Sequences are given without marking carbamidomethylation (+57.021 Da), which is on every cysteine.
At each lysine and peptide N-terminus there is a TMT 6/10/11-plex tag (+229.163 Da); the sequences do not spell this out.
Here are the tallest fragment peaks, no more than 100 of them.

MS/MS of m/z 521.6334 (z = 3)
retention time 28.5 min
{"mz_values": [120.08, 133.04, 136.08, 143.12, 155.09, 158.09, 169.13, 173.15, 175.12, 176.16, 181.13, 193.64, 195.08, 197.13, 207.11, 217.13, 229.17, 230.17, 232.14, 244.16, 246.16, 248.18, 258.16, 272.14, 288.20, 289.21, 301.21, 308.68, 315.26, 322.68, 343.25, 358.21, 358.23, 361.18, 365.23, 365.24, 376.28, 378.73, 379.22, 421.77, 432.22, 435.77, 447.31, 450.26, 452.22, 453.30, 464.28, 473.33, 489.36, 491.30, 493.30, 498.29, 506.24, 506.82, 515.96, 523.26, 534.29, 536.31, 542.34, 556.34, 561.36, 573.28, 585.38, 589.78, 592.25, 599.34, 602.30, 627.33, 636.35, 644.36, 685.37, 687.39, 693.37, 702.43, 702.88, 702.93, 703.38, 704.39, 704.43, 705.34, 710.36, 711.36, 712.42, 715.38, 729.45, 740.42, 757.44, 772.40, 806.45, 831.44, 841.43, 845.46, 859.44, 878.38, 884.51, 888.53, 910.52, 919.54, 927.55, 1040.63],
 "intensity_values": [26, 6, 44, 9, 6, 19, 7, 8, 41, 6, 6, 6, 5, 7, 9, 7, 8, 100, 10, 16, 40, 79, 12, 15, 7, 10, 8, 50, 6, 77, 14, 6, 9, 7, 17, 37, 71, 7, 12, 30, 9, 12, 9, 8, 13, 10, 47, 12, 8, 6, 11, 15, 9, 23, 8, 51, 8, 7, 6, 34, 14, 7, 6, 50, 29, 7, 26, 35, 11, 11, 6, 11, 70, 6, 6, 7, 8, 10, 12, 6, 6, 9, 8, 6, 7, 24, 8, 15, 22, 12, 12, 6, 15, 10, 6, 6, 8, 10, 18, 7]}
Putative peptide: REELIGIAYNR
Estimated probability: 0.99
Not ruled out: n/a
Modifications: only the fixed ones; Calculated mass: 1561.8779 Da; Precursor mass error: +0.3 ppm; Explained intensity: 43%; Cleavages seen: 9 of 10; Measured neutral mass: 1561.878 Da; Residues the ladder does not order: Y9-N10
What each peak is:
136.08,Imm-Y
158.09,y1-NH3
175.12,y1
193.64,b1^2
230.17,cleaved tag
258.16,b2^2
272.14,y2-NH3
322.68,b3^2
379.22,b4^2
435.77,b5^2
452.22,y3
464.28,b6^2
498.29,b2-NH3
506.24,y4-NH3
515.96,precursor-NH3^3
523.26,y4
556.34,b8^2
627.33,b3-NH3
636.35,y5
644.36,b3
693.37,y6
729.45,a4
740.42,b4-NH3
757.44,b4
806.45,y7
910.52,b6-NH3
919.54,y8
927.55,b6
1040.63,b7

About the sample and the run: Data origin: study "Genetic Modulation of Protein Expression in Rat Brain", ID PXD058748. The sample comes from Rattus norvegicus. Recorded for this sample: material: whole brain. The proteins had been digested by trypsin. Acquisition details: instrument Orbitrap Fusion, fragmentation HCD.